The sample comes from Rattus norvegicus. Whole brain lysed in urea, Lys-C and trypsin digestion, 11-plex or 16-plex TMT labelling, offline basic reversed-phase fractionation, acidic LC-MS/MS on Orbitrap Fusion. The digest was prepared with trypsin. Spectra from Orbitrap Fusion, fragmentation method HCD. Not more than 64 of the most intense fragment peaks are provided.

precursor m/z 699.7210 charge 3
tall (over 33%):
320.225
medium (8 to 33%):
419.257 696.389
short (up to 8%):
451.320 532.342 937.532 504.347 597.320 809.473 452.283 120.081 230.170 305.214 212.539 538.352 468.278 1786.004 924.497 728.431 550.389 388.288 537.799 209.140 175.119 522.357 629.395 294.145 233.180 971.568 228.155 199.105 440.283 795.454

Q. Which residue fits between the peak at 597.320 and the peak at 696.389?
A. The match is valine (V): gap 99.069, residue mass 99.068.

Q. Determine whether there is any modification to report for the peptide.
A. Yes. Mods: a TMTpro tag on the N-terminus and a TMTpro tag on K12.

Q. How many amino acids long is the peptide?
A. It has 12 residues.

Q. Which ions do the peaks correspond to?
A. {"451.320": "y1", "538.352": "y2", "795.454": "y4", "924.497": "y5", "468.278": "b1", "597.320": "b2", "696.389": "b3", "809.473": "b4", "937.532": "b5", "537.799": "b6^2", "440.283": "a1", "305.214": "intact tag"}

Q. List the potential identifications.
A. (tmtpro)-YEVIQHVEEQSK(tmtpro), 99%

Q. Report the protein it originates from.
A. Ankyrin repeat and IBR domain-containing protein 1 (Ankib1, D4A731), residues 569 to 580.

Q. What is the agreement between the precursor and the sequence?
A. The m/z calculates to 699.7206, so the error is +0.6 ppm.